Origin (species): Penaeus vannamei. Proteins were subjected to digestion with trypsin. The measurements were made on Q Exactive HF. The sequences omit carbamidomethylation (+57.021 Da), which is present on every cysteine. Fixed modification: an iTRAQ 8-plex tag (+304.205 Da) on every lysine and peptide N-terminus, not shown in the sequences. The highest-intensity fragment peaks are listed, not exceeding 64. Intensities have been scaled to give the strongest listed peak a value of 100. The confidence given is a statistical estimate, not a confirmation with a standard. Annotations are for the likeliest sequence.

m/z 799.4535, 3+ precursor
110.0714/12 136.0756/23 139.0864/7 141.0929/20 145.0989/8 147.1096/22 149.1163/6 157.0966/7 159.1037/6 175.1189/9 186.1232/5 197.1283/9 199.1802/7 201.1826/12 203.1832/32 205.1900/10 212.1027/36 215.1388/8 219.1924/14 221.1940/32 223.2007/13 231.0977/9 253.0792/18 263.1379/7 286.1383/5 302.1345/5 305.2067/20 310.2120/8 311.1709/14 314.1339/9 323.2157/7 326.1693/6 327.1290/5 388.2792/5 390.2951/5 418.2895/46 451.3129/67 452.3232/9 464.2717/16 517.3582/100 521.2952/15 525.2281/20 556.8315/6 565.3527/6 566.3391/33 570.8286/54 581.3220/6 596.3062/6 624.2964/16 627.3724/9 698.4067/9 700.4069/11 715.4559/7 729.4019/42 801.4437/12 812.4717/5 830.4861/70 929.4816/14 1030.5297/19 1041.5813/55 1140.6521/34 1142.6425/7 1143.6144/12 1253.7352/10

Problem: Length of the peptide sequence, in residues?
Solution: Length: 16 residues.

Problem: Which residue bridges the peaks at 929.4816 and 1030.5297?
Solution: Gap: 101.0481 | Match: threonine (T) | Residue mass: 101.0477

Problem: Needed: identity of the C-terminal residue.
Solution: Lysine [K].

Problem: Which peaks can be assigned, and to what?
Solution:
451.3129,y1
566.3391,y2
729.4019,y3
929.4816,y5
1030.5297,y6
1143.6144,y7
418.2895,b1
517.3582,b2
715.4559,b4
830.4861,b5
1041.5813,b7
1140.6521,b8
1253.7352,b9
812.4717,b5-H2O
390.2951,a1
197.1283,VP internal
212.1027,PN internal
215.1388,LT internal
231.0977,TE internal
302.1345,TEA internal
311.1709,PNV internal
314.1339,PTD internal
327.1290,DPN internal
525.2281,PTDPN internal
624.2964,PTDPNV internal
136.0756,imm. Y

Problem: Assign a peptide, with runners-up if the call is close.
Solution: IVPTDPNVILTEAYDK 99%

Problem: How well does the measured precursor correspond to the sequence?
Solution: Compared with the calculated m/z (799.4559), the error amounts to -3.1 ppm.